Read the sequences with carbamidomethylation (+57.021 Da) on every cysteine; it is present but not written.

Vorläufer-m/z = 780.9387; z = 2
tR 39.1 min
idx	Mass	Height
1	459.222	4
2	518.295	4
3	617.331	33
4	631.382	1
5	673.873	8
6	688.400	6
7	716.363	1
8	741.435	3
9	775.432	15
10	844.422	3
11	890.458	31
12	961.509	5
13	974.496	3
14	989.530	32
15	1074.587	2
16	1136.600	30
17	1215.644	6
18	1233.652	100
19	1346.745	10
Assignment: TILPFVDSGLQSGVK
Certainty: 0.99
Not ruled out: n/a
Mods: none; Chemical formula: C71H117N17O22; Calculated monoisotopic mass: 1559.8559 Da; Share of listed intensity explained: 94%; Bond coverage: 9 of 14; Order taken from the database: T1-I2, Q11-K15
Peaks accounted for: 459.22 (int PFVD) | 518.30 (y5) | 617.33 (y12++) | 631.38 (y6) | 673.87 (y13++) | 688.40 (y7) | 775.43 (y8) | 890.46 (y9) | 989.53 (y10) | 1136.60 (y11) | 1215.64 (y12-H2O) | 1233.65 (y12) | 1346.75 (y13)

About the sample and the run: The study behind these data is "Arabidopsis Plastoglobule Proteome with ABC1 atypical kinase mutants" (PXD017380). Sample from Arabidopsis thaliana. The study asks how loss of ABC1 atypical kinases changes the protein composition of chloroplast plastoglobules and thylakoids in Arabidopsis. Wild type and null mutants abc1k1, abc1k3 and abc1k6 were grown on soil, and plastoglobule and thylakoid proteins were separated on two gels (biological replicates). Each lane was cut into gel slices and analysed by label-free LC-MS/MS. Sample conditions: strain: Col-0; time: 2.5 weeks growth; medium: soil, 16 hour photoperiod. Protein cleavage by trypsin. Instrument: Q Exactive.